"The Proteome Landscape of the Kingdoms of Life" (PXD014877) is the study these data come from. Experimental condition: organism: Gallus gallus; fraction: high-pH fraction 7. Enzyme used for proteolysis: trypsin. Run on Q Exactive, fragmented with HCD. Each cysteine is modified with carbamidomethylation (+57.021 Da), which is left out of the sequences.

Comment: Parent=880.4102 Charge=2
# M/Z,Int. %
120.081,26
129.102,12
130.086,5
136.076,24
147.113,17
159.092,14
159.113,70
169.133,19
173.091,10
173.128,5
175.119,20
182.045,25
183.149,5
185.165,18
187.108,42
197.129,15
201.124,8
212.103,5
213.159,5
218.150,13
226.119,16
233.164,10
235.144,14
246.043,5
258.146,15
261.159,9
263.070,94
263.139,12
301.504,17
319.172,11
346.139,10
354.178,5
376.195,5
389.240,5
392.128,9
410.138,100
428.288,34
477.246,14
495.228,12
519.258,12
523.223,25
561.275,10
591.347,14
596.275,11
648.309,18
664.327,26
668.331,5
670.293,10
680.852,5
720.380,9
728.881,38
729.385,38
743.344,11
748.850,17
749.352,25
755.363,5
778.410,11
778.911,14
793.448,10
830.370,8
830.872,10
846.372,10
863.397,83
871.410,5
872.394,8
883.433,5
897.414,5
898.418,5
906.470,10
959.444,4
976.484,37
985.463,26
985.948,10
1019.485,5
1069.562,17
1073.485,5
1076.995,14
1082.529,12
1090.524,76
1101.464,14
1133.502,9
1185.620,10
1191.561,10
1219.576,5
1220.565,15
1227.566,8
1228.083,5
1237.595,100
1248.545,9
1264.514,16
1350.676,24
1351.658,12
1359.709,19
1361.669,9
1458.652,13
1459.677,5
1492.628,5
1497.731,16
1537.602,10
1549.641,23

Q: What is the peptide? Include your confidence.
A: DM(ox)FLFNINTSNQGSR, very high

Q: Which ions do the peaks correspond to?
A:
b3: 410.138
y11: 1237.595
b2: 263.070
y8: 863.397
y10: 1090.524
y9: 976.484
imm F: 120.081
b4: 523.223
y7: 749.352
y12: 1350.676
y1: 175.119
y6: 648.309
y11-NH3: 1220.565
a4: 495.228
y3: 319.172
FL-CO internal: 233.164
y8-NH3: 846.372
b5: 670.293
y5: 561.275
b3-CH4SO: 346.139
FL internal: 261.159
b3-H2O: 392.128
b7 iso1: 898.418
b7: 897.414
y11-H2O: 1219.576
prec-H2O++: 871.410

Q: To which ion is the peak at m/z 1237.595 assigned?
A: The signal at m/z 1237.595 corresponds to y11, namely the last 11 residues (FNINTSNQGSR), charge 1+.

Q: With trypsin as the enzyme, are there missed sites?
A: No site was missed.

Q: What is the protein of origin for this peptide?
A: PH domain-containing protein (A0A8V1A8K7, Gallus gallus), residues 767 to 781.

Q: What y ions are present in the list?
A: y1, y3, y5, y6, y7, y8, y9, y10, y11 and y12.